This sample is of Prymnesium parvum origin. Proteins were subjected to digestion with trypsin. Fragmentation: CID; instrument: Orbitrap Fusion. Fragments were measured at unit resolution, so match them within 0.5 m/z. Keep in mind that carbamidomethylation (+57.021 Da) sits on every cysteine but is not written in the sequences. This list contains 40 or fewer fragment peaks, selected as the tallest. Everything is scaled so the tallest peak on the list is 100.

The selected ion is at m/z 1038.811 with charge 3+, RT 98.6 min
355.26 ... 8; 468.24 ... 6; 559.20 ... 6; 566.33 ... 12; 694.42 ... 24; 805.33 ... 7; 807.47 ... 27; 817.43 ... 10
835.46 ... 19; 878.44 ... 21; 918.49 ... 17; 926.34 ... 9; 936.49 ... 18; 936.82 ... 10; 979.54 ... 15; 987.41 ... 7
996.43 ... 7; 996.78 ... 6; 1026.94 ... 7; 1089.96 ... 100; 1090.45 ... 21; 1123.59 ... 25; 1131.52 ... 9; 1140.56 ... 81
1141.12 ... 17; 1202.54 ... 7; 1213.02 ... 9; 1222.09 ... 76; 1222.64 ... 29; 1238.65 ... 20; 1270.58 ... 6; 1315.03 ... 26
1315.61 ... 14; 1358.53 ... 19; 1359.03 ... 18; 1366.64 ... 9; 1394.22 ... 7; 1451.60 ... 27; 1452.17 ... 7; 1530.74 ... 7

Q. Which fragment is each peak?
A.
566.33,y4
694.42,y5
807.47,y6
878.44,y7
979.54,y8
1123.59,y10
1238.65,y11
1366.64,y13
926.34,y17++
1089.96,y20++
1140.56,y21++
1222.09,y22++
1315.03,y23++
1358.53,y24++
1394.22,y25++
1451.60,y26++
835.46,b7
936.49,b8
996.43,b18++
1213.02,y22-H2O++
468.24,b5-H2O
817.43,b7-H2O
918.49,b8-H2O
987.41,b18-H2O++
1131.52,y21-H2O++ or b10-NH3

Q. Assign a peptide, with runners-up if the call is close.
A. VIDASWYTPDDNDKQGADGSTALQDYIR
Est. probability: 0.99
Alternatives: nothing close

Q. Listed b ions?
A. b7, b8 and b18.

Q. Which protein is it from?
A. Uncharacterized protein (AB1Y20_001099, A0AB34KAA6), residues 38 to 65.

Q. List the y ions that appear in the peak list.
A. y4, y5, y6, y7, y8, y10, y11, y13, y17, y20, y21, y22, y23, y24, y25 and y26.

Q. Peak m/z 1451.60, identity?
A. For m/z 1451.60, the assignment is y26++: the last 26 residues (DASWYTPDDNDKQGADGSTALQDYIR), charge 2+.